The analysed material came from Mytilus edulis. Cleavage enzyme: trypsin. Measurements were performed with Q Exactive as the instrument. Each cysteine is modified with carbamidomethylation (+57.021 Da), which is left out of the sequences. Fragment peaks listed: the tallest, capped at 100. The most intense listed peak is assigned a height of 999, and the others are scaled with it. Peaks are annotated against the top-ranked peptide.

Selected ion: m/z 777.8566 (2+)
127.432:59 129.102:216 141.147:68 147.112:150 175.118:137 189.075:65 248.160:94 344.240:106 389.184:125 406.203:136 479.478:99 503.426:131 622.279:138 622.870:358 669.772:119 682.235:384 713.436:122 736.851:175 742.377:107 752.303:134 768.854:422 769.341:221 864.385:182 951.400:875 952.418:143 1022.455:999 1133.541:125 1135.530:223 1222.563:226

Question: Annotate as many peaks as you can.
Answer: {"y1 +R": 175.12, "y4 +SGS": 406.20, "y6 +SE": 622.28, "y8 +NQ": 864.39, "y9 +S": 951.40, "y10 +A": 1022.46, "y11 +L": 1135.53, "y12 +S": 1222.56, "y4-NH3": 389.18, "precursor-H2O²⁺": 768.85, "precursor-NH3²⁺": 769.34}

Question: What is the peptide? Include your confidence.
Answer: GSTSSLASNQSESGSR
Reliability: confident, 99%
Other possibilities: n/a

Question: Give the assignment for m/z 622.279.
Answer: m/z 622.279 is identified as y6, representing the last 6 residues (SESGSR), charge 1+.

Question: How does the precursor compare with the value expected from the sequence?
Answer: theoretical_mz=777.8532; error=+4.4 ppm.

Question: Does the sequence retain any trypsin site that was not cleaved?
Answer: It has none.